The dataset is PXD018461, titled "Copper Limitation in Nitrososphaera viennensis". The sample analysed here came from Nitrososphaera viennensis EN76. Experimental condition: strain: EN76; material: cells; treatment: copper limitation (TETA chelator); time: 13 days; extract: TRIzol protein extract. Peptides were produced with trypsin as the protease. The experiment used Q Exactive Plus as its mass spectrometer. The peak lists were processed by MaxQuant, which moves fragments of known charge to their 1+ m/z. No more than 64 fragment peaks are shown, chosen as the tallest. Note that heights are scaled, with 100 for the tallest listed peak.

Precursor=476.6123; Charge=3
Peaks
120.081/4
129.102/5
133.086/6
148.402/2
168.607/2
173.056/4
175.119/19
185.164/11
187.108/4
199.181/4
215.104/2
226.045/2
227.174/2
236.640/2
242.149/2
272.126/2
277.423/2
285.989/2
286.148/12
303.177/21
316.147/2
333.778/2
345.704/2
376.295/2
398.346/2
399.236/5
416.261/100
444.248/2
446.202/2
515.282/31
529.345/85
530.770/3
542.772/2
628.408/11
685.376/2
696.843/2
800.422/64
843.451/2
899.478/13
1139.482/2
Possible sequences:
* KSDLALGDVILQR - secure
PTMs: none; Chemical formula: C62H110N18O20; Share of listed intensity explained: 87%; Backbone bonds with an ion: 8 of 12; From protein: Lysine biosynthesis enzyme (lysX2, A0A060HKA9); Residues: 46-58; Taxon: Nitrososphaera viennensis; Residues whose order the peaks leave open: K1-L4, L6-G7
Labelled peaks:
  175.119 y(1)
  303.177 y(2)
  416.261 y(3)
  529.345 y(4)
  628.408 y(5)
  444.248 b(4)
  515.282 b(5)
  685.376 b(7)
  800.422 b(8)
  899.478 b(9)
  286.148 y(2)-NH3
  399.236 y(3)-NH3
  173.056 GD internal
  187.108 DV-CO internal
  199.181 IL-CO internal
  215.104 DV internal
  227.174 IL internal
  242.149 LQ internal
  272.126 GDV internal